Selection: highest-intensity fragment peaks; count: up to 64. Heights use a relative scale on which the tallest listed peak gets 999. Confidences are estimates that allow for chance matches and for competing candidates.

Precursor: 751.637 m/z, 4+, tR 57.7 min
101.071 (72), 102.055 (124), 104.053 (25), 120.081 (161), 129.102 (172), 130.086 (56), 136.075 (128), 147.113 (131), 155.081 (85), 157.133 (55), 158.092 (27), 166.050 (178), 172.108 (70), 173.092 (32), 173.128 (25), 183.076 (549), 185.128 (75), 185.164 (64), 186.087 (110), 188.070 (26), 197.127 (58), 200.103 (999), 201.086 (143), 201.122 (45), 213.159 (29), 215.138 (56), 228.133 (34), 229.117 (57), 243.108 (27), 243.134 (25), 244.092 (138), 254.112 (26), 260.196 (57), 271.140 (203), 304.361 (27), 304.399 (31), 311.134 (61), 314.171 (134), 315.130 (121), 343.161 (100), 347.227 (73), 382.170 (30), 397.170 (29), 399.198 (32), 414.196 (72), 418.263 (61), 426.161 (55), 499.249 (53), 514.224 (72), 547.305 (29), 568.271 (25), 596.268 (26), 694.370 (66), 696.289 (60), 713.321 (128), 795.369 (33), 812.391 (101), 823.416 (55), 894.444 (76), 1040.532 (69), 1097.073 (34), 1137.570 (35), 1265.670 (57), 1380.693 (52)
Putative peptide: AQAQANEVIAEINASIDKDKAEFEASLK (confidence 0.99)
Mods: none
Theoretical neutral mass: 3002.5197 Da
Bonds covered: 16 of 27
Protein match: Uncharacterized protein (PCOR1329_LOCUS76056, A0ABN9XEL0)
Residues: 81-108
Fragment ions: 147.113 y1 | 260.196 y2 | 347.227 y3 | 418.263 y4 | 547.305 y5 | 694.370 y6 | 823.416 y7 | 894.444 y8 | 1137.570 y10 | 1265.670 y11 | 1380.693 y12 | 200.103 b2 | 271.140 b3 | 399.198 b4 | 713.321 b7 | 812.391 b8 | 129.102 y1-H2O | 130.086 y1-NH3 | 201.122 y4-NH3++ | 183.076 b2-NH3 | 254.112 b3-NH3 | 382.170 b4-NH3 | 696.289 b7-NH3 | 795.369 b8-NH3 | 172.108 a2 | 157.133 int(IA-CO) | 158.092 int(AN-CO) | 173.092 int(AE-CO) | 185.128 int(IA) | 185.164 int(VI-CO) | 186.087 int(AN) | 201.086 int(AE) | 213.159 int(VI) | 215.138 int(EI-CO) | 228.133 int(IN) | 229.117 int(EV) | 243.134 int(EI) | 244.092 int(NE) | 314.171 int(IAE) | 315.130 int(ANE) | 343.161 int(NEV) | 414.196 int(ANEV) | 101.071 imm(Q) | 102.055 imm(E) | 120.081 imm(F)

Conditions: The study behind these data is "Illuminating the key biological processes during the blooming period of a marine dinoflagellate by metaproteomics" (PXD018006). Sampled organism(s): Prorocentrum donghaiense. Sample conditions: material: cells (field phytoplankton); setting: coastal sea, dinoflagellate bloom area; extract: tryptic peptides, high-pH reversed-phase fraction. The digestion used trypsin. Instrument: Q Exactive HF; fragmentation: HCD.